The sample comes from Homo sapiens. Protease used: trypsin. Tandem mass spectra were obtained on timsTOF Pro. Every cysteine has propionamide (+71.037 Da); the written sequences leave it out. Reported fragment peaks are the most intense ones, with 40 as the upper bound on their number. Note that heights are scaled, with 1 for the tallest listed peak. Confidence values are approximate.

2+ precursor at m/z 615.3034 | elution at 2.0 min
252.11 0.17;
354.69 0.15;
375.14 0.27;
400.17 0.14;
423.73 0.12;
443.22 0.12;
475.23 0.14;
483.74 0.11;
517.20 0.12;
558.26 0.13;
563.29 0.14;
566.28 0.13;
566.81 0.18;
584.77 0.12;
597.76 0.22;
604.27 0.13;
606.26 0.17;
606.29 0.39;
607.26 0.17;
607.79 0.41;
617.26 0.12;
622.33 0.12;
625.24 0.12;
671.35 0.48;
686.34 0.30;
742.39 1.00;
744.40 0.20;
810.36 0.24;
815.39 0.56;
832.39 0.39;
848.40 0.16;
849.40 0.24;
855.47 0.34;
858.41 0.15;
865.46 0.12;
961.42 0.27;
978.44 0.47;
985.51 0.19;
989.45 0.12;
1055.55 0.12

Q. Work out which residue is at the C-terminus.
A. K (lysine).

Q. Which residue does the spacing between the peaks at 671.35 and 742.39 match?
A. Gap 71.04: alanine (A), residue mass 71.04.

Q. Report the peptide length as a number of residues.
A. Number of residues: 11.

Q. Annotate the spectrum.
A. b3 (375.14) | p-H2O(2+) (606.29) | y6 (671.35) | y7 (742.39) | b7 (810.36) | y8 (855.47) | b9-H2O (978.44) | y10 (1055.55)

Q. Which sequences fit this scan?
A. CAEIAHNVSSK
Chance of being right: 0.99

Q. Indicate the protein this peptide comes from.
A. Large ribosomal subunit protein eL32 (RPL32, P62910), residues 96 to 106.

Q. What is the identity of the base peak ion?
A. The peak at m/z 742.39 is the ion y7, which here means the last 7 residues (AHNVSSK), charge 1+.